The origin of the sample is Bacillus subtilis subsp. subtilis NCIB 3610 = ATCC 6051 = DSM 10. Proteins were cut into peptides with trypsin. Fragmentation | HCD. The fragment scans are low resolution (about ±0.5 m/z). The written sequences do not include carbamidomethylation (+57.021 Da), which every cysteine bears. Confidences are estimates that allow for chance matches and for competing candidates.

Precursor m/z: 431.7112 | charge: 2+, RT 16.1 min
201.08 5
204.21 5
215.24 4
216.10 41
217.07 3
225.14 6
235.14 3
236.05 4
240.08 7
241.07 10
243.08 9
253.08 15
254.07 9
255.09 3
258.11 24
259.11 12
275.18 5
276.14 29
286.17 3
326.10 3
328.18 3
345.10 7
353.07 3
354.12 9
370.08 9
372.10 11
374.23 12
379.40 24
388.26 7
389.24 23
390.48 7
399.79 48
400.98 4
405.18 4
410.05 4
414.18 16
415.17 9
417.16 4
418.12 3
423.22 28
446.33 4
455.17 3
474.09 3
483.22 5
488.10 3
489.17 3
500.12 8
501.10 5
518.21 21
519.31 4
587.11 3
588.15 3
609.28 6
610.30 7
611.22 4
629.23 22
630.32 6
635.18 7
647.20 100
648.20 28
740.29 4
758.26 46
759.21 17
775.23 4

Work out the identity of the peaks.
276.14  y2 +EK
389.24  y3 +L
518.21  y4 +E
647.20  y5 +E
216.10  b2 +SQ
345.10  b3 +E
474.09  b4 +E
258.11  y2-H2O
372.10  y3-NH3
328.18  b3-NH3
519.31  y4 M+1
648.20  y5 M+1

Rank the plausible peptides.
SQEELEK
Reliability: 99%

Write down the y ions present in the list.
y2, y3, y4 and y5.